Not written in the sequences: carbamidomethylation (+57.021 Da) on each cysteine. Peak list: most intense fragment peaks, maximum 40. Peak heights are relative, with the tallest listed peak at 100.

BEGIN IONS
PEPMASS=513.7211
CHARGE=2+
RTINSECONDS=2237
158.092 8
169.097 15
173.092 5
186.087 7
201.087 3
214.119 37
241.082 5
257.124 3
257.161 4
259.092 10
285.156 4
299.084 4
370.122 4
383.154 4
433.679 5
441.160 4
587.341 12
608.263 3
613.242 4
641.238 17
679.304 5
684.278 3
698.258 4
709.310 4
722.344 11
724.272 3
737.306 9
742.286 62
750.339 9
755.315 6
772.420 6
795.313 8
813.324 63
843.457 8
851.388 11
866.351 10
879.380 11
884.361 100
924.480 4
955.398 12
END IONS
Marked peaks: 641.238 -> y6, 742.286 -> y7, 813.324 -> y8, 884.361 -> y9, 955.398 -> y10, 214.119 -> b3, 285.156 -> b4, 608.263 -> b7, 679.304 -> b8, 750.339 -> b9, 879.380 -> b10, 259.092 -> y2-H2O, 724.272 -> y7-H2O, 795.313 -> y8-H2O, 866.351 -> y9-H2O, 257.161 -> a4, 722.344 -> a9, 851.388 -> a10, 173.092 -> int. AT, 201.087 -> int. AE
Call: AAAATEAAAEE + a sodium ion in place of a proton (+21.982 Da) (site open) - 90%
Protein match: Small ribosomal subunit protein bS16 (rpsP, Q5LNF2); Residues: 111-121; Observed mass: 1025.428 Da

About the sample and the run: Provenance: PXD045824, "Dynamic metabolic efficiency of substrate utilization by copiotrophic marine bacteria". Organisms in this study: Alteromonas macleodii and Ruegeria pomeroyi DSS-3. Experimental condition: strain: DSS-3; material: cells; medium: acetate. Cleaved with trypsin. Data were collected on Orbitrap Fusion.